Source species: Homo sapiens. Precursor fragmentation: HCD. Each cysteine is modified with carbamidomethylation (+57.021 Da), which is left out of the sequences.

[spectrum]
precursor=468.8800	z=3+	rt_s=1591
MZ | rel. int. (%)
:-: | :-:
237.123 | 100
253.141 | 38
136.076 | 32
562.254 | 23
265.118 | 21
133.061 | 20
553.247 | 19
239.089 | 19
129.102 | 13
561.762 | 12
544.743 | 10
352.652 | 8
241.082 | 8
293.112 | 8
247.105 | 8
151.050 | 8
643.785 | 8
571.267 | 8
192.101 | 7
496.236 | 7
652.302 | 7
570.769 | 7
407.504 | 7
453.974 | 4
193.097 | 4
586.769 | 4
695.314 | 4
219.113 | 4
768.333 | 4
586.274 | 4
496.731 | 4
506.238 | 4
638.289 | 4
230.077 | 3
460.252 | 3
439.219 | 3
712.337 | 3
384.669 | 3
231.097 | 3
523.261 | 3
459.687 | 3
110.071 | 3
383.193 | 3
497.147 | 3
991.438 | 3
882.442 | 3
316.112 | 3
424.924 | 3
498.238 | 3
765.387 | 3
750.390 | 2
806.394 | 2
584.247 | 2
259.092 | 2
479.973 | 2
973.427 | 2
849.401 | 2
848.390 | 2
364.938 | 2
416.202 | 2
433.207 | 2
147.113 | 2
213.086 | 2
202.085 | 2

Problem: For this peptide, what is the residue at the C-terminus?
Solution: N (asparagine).

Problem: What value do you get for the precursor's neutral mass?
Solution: The expression (m/z − 1.00728) × 3 evaluates to 1403.618 Da.

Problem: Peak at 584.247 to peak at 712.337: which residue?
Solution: The separation is 128.090, consistent with lysine (K) at residue mass 128.095.

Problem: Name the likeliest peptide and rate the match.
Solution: TYEEGLKHEANN
Chance of being right: 0.90
Other contenders: none in contention

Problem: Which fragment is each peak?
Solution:
237.123 → a2+
136.076 → imm Y
562.254 → y10-NH3++
265.118 → b2+
133.061 → y1+
561.762 → y10-H2O++
241.082 → int(EE-H2O)
293.112 → int(YE)
247.105 → y2+
643.785 → y11-NH3++
571.267 → b10-NH3++
652.302 → y11++
570.769 → y10++
695.314 → y6-NH3+
506.238 → y9++
230.077 → y2-NH3+
712.337 → y6+
231.097 → int(EE-CO)
110.071 → imm H
882.442 → y8+
316.112 → int(EEG)
584.247 → y5+
259.092 → int(EE)
433.207 → y8-NH3++